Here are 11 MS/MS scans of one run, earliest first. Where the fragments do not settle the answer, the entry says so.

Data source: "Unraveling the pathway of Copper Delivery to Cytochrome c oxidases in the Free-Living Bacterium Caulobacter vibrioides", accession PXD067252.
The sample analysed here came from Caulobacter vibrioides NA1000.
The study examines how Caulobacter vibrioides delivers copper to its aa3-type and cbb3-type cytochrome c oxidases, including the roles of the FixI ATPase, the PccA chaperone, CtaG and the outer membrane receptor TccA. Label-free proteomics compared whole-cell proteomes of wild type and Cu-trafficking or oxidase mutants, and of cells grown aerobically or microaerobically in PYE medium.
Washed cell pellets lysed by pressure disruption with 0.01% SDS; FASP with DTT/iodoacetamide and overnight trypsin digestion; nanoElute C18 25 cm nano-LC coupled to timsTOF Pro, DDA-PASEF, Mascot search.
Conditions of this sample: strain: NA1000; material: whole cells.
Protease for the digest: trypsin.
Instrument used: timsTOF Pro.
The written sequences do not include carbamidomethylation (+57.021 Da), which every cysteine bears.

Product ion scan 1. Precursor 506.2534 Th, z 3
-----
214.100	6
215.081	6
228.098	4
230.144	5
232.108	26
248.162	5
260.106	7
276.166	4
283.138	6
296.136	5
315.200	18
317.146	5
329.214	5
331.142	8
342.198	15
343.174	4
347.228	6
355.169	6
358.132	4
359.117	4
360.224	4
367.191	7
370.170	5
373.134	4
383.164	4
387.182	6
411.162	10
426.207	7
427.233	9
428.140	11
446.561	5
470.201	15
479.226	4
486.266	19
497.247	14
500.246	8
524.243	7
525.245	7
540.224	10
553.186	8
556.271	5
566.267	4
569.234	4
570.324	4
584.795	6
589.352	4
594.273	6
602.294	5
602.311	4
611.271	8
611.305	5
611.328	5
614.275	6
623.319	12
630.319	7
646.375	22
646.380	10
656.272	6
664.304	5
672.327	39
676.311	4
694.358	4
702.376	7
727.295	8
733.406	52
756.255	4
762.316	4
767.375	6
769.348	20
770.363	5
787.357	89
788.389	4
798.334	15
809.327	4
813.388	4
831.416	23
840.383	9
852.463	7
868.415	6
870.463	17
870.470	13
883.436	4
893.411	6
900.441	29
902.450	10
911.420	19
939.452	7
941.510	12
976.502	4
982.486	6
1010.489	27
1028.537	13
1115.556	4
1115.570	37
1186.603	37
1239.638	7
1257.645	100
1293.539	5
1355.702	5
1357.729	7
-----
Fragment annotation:
mz,ion
248.162,y2 +TK
347.228,y3 +V
589.352,y5 +EL
646.375,y6 +G
733.406,y7 +S
870.470,y8 +H
941.510,y9 +A
1028.537,y10 +S
1115.570,y11 +S
1186.603,y12 +A
1257.645,y13 +A
260.106,b2 +CV
331.142,b3 +A
329.214,y3-H2O
852.463,y8-H2O
584.795,y12-H2O^2
1239.638,y13-H2O
232.108,a2
500.246,p-H2O^3
296.136,internal SAH
317.146,internal AASS
383.164,internal SSAH
411.162,internal HSGE
Proposed peptide: CVAASSAHSGELVTK
How sure: 0.99
Theoretical neutral mass: 1515.7351 Da
Precursor error: +2.1 ppm
Taxon: Caulobacter vibrioides

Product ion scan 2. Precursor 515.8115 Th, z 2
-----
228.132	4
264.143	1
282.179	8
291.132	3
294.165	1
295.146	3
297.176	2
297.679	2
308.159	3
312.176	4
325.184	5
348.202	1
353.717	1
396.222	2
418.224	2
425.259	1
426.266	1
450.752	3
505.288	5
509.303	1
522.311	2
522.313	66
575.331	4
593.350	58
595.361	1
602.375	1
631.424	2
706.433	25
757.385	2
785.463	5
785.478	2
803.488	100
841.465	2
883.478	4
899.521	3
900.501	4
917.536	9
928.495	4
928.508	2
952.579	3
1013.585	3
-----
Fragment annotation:
mz,ion
312.176,y2 +HR
425.259,y3 +I
522.313,y4 +P
593.350,y5 +A
297.176,y5^2
706.433,y6 +L
353.717,y6^2
803.488,y7 +P
917.536,y8 +N
228.132,b2 +IN
325.184,b3 +P
509.303,b5 +LA
294.165,y2-H2O
295.146,y2-NH3
505.288,y4-NH3
900.501,y8-NH3
450.752,y8-NH3^2
308.159,b3-NH3
282.179,internal PLA
348.202,internal PIH
396.222,internal NPLA
Proposed peptide: INPLAPIHR
How sure: 0.99
Theoretical neutral mass: 1029.6083 Da
Precursor error: +0.1 ppm
Taxon: Caulobacter vibrioides

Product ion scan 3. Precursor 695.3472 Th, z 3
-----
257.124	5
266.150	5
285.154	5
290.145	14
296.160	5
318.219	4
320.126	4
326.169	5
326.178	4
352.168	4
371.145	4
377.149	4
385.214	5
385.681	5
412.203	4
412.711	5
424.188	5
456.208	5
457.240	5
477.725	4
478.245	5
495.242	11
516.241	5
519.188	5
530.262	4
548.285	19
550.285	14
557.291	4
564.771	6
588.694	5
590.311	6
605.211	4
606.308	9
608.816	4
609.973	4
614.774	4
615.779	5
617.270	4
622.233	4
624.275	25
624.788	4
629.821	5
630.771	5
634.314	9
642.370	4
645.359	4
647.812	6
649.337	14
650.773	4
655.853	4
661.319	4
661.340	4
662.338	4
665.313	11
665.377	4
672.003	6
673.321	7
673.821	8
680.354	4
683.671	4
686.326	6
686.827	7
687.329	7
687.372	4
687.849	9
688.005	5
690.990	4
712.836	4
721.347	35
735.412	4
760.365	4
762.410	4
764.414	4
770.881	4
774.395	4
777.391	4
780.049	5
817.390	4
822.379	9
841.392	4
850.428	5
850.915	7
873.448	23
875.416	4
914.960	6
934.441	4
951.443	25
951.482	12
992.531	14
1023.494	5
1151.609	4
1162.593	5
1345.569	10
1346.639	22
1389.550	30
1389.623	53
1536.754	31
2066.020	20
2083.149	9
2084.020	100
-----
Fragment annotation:
mz,ion
290.145,y2 +DR
634.314,y5 +TKD
721.347,y6 +S
822.379,y7 +T
951.443,y8 +E
606.308,y10^2 +FI
1536.754,y13 +PEV
850.428,y14^2 +Y
609.973,y15^3 +K
257.124,b3 +AGQ
385.214,b4 +K
548.285,b5 +Y
873.448,b8 +PEV
516.241,y4-NH3
352.168,y6-H2O^2
760.365,y13-NH3^2
841.392,y14-H2O^2
530.262,b5-H2O
1346.639,b12-NH3
2084.020,p
326.169,internal PEV
Proposed peptide: AGQKYPEVFIETSTKDDR
How sure: 0.99
Theoretical neutral mass: 2083.0222 Da
Precursor error: -1.2 ppm
Taxon: Caulobacter vibrioides

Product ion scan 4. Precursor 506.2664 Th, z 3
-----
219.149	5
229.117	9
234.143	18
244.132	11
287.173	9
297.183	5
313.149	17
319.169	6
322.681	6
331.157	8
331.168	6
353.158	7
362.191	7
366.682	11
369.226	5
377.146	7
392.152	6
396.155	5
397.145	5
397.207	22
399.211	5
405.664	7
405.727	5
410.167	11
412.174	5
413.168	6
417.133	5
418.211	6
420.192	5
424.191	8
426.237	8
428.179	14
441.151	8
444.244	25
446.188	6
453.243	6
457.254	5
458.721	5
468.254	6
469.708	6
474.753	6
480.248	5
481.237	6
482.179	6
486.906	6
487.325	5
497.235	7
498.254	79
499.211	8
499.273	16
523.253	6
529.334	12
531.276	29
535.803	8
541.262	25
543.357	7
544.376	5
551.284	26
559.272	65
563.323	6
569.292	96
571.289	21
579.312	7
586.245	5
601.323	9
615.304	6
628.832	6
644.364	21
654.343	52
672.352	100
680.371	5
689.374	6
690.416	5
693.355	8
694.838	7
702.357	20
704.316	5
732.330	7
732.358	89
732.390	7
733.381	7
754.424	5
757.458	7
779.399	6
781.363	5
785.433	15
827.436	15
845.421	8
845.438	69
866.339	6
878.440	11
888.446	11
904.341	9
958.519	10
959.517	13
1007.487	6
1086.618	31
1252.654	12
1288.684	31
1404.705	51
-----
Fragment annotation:
mz,ion
234.143,y2 +SK
397.207,y3 +Y
498.254,y4 +T
569.292,y5 +A
732.358,y6 +Y
366.682,y6^2
845.438,y7 +I
958.519,y8 +L
1086.618,y9 +K
601.323,y10^2 +D
1288.684,y11 +S
702.357,y12^2 +D
229.117,b2 +LD
559.272,b5 +SDK
672.352,b6 +L
785.433,b7 +I
474.753,b8^2 +Y
480.248,y4-H2O
481.237,y4-NH3
551.284,y5-H2O
827.436,y7-H2O
693.355,y12-H2O^2
413.168,b4-H2O
541.262,b5-H2O
654.343,b6-H2O
531.276,a5
644.364,a6
444.244,internal SDKL
446.188,internal DSDK
Proposed peptide: LDSDKLIYATYSK
How sure: 0.99
Theoretical neutral mass: 1515.7821 Da
Precursor error: -3.1 ppm
Taxon: Caulobacter vibrioides

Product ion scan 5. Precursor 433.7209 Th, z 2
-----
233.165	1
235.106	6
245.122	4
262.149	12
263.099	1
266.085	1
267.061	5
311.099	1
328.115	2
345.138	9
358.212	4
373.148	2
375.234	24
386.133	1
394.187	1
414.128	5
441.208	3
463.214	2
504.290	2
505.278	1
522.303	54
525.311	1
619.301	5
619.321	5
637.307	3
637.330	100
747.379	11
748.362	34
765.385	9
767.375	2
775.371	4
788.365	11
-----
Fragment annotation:
mz,ion
375.234,y3 +VTR
522.303,y4 +F
345.138,b3 +NET
358.212,y3-NH3
504.290,y4-H2O
505.278,y4-NH3
328.115,b3-NH3
Proposed peptide: NETFVTR
How sure: 0.65

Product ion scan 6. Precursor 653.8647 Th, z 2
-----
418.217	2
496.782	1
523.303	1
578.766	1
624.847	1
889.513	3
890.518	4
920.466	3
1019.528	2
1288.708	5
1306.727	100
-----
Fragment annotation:
mz,ion
889.513,y7
523.303,y8^2 +R
418.217,b3 +FNR
920.466,b7
1019.528,b8 +V
1306.727,p
Proposed peptide: FNRPLYEVLR
How sure: 0.90
Theoretical neutral mass: 1305.7194 Da
Precursor error: -3.4 ppm
Taxon: Caulobacter vibrioides

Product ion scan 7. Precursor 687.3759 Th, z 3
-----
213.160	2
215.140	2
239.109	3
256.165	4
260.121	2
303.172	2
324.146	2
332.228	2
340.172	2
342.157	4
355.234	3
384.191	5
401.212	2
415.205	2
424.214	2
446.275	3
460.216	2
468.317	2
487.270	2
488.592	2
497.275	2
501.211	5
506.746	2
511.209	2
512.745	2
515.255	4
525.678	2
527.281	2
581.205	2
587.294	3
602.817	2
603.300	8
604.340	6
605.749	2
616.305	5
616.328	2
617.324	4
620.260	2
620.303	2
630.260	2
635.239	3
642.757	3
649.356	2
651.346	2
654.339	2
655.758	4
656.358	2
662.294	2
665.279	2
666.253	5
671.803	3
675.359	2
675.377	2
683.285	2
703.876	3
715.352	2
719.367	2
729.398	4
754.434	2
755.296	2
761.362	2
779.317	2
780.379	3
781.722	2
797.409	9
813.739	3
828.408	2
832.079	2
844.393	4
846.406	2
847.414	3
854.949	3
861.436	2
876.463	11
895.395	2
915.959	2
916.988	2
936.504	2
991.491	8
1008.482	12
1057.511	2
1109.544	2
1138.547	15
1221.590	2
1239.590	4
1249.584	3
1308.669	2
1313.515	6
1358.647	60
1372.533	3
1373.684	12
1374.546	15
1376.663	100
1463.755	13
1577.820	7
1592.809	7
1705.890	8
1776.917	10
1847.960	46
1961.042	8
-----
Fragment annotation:
mz,ion
332.228,y3 +GKK
446.275,y5 +GG
604.340,y7 +SA
675.377,y8 +A
936.504,y10 +FN
654.339,y13^2 +QKD
703.876,y14^2 +V
1463.755,y15 +G
1592.809,y16 +E
1705.890,y17 +L
1776.917,y18 +A
1847.960,y19 +A
1961.042,y20 +L
213.160,b2 +VL
355.234,b4 +AA
468.317,b5 +L
915.959,y19-NH3^2
256.165,internal LAA
Proposed peptide: VLAALEGVQKDFNASAGGGKK
How sure: 0.99
Theoretical neutral mass: 2059.1062 Da
Precursor error: -0.2 ppm
Taxon: Caulobacter vibrioides

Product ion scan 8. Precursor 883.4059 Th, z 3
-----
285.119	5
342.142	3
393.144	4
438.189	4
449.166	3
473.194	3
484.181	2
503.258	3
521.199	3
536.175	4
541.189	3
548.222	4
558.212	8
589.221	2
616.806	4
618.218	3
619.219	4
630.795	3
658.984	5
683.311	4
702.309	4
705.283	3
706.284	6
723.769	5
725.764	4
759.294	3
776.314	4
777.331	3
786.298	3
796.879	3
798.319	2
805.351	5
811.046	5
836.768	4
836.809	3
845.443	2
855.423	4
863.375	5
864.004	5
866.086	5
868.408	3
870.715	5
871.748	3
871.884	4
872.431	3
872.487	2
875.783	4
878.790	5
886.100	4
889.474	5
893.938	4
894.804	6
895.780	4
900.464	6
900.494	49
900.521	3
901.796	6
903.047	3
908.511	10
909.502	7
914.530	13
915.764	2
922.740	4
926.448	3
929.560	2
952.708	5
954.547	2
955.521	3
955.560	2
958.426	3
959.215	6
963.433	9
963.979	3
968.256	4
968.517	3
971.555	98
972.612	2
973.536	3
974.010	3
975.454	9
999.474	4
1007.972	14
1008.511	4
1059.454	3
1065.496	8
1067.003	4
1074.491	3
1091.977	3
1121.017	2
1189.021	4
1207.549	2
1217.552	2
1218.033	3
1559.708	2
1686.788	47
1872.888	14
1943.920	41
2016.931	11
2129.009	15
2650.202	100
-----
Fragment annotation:
mz,ion
889.474,y7
616.806,y10^2 +DLD
1686.788,y14
1872.888,y16 +SV
1943.920,y17 +A
1007.972,y18^2 +A
2129.009,y19 +N
705.283,b7
776.314,b8 +A
872.431,y7-NH3
999.474,y18-NH3^2
1121.017,y20-NH3^2
759.294,b8-NH3
Proposed peptide: FAGDENAASVPDQNDLDAMRNEIR
How sure: 0.90
Theoretical neutral mass: 2647.1933 Da
Precursor error: +1.0 ppm
Taxon: Caulobacter vibrioides

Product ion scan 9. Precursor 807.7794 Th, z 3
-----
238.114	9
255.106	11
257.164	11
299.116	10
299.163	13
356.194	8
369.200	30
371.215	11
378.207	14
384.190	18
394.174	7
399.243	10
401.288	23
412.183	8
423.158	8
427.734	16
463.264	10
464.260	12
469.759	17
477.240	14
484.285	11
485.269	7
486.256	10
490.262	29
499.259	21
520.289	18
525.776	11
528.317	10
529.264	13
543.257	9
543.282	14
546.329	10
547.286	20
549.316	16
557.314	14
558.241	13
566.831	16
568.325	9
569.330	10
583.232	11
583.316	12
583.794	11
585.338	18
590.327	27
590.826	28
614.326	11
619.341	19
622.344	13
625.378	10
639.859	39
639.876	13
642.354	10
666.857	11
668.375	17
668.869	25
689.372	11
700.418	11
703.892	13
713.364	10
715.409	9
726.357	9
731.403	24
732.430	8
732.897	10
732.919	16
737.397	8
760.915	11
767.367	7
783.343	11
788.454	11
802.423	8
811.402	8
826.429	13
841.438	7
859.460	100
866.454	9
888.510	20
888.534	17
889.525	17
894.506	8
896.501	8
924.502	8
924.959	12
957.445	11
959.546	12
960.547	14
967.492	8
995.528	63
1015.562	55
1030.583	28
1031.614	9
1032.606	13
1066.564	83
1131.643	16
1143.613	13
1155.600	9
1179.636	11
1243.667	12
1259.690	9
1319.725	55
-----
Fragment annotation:
mz,ion
490.262,y5
547.286,y6 +G
731.403,y8 +AI
859.460,y10 +GA
1015.562,y12 +GV
1143.613,y14 +GA
726.357,b7
469.759,b9^2 +VL
995.528,b10 +G
1066.564,b11 +A
1179.636,b12 +L
590.327,b12^2
639.859,b13^2 +V
668.375,b14^2 +G
703.892,b15^2 +A
529.264,y6-H2O
642.354,y7-H2O
841.438,y10-H2O
356.194,internal AIGN
590.826,b12^2 isotope
Proposed peptide: NARPEGTVLGALVGAGVGAAIGNASAK
How sure: 0.90
Theoretical neutral mass: 2420.3136 Da
Precursor error: +1.2 ppm
Taxon: Caulobacter vibrioides
Further peaks fit a co-eluting peptide: IIEQTAATSLADILR, charge 2, m/z 807.95; its peaks: y3 401.288, y10 1030.583, y11 1131.643, y12 1259.690

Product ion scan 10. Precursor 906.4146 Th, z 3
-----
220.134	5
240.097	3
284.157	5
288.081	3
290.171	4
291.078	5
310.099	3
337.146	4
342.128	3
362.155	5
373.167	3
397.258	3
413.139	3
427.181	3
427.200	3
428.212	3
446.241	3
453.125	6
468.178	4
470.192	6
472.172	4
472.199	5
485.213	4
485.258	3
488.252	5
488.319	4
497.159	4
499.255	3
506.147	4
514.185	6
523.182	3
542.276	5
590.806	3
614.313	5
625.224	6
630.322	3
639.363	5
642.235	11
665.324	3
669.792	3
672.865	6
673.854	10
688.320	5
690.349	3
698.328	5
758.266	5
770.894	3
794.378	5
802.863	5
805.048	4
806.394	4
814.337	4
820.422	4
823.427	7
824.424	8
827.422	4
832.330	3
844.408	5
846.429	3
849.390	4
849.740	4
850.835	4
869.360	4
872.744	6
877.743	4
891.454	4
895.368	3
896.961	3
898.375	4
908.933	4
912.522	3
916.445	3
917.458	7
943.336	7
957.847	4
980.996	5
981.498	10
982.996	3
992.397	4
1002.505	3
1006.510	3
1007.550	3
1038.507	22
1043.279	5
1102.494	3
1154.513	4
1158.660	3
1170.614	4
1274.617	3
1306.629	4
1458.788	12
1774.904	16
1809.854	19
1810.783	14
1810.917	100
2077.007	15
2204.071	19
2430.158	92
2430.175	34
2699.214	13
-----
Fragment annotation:
mz,ion
488.319,y4
846.429,y7 +DNE
917.458,y8 +A
1158.660,y10 +LK
672.865,y12^2 +GE
823.427,y15^2 +GMI
1774.904,y16 +E
980.996,y17^2 +W
1038.507,y18^2 +D
2204.071,y19 +Q
2430.158,y21 +PE
288.081,b3 +DGD
514.185,b5 +PE
642.235,b6 +Q
943.336,b8 +DW
342.128,internal DPE
981.498,y17^2 isotope
Proposed peptide: DGDPEQDWEGMIGELKADNETVIR
How sure: 0.90
Theoretical neutral mass: 2716.2286 Da
Precursor error: -2.5 ppm
Taxon: Caulobacter vibrioides

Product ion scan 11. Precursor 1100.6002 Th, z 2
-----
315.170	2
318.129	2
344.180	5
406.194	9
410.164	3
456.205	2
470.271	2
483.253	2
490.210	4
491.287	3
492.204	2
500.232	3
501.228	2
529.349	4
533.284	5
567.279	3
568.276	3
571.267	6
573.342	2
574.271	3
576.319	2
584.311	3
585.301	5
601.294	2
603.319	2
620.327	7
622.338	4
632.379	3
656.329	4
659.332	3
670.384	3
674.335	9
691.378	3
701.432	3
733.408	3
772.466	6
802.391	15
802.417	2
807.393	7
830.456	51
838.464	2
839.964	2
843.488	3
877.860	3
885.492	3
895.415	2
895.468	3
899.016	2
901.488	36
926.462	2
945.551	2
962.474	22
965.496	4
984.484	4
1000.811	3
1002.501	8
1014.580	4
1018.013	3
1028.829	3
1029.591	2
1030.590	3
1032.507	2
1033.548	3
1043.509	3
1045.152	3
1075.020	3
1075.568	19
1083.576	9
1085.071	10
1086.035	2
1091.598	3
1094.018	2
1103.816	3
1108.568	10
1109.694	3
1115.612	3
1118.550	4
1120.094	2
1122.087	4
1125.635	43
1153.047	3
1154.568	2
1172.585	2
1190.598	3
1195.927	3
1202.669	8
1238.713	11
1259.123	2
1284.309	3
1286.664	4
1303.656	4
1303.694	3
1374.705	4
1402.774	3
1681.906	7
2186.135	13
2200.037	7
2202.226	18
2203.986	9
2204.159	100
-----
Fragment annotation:
mz,ion
529.349,y5
701.432,y7 +AT
772.466,y8 +A
843.488,y9 +A
1125.635,y12 +PGQ
1238.713,y13 +L
1681.906,y18
406.194,b3 +YEI
620.327,b5 +LT
962.474,b9
1075.568,b10 +L
945.551,y20-H2O^2
659.332,b6-H2O
1091.598,p-H2O^2
Proposed peptide: YEILTGEGVLPGQAAATALLGR
How sure: 0.90
Theoretical neutral mass: 2199.1899 Da
Precursor error: -1.9 ppm
Taxon: Caulobacter vibrioides